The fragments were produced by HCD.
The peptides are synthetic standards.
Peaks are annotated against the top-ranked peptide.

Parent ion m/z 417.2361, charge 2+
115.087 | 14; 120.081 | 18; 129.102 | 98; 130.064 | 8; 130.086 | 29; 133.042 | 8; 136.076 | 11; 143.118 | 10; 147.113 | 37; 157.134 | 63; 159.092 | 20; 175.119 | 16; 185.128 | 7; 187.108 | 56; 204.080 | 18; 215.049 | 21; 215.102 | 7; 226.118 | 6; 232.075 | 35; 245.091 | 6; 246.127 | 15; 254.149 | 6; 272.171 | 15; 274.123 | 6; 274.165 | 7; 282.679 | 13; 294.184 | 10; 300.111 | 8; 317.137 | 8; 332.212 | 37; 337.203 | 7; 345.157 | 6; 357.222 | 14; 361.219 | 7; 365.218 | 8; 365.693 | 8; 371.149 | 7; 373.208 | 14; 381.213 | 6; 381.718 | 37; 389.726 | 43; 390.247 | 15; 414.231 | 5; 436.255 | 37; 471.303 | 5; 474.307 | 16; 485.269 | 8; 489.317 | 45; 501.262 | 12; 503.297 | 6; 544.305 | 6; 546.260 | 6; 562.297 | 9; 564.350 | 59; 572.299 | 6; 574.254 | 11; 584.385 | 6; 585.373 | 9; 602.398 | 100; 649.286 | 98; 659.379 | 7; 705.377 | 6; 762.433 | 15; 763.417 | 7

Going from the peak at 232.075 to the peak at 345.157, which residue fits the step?
The spacing of 113.082 matches leucine or isoleucine (L/I), whose residue mass is 113.084.

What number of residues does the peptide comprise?
Length: 7 residues.

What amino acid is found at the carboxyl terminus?
K, that is, lysine.

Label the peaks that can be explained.
147.113 → y1 +K
390.247 → y3 +RS
489.317 → y4 +V
602.398 → y5 +L
762.433 → y6 +C(cam)
381.718 → y6++
232.075 → b2 +AC(cam)
345.157 → b3 +L
129.102 → y1-H2O
130.086 → y1-NH3
471.303 → y4-H2O
584.385 → y5-H2O
585.373 → y5-NH3
373.208 → y6-NH3++
204.080 → a2
133.042 → imm C(cam)

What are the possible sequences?
AC(cam)LVRSK (near certain, 98%)

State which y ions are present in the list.
y1, y3, y4, y5 and y6.

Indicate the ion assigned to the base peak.
At m/z 602.398: y5, corresponding to the last 5 residues (LVRSK), charge 1+.

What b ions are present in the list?
b2 and b3.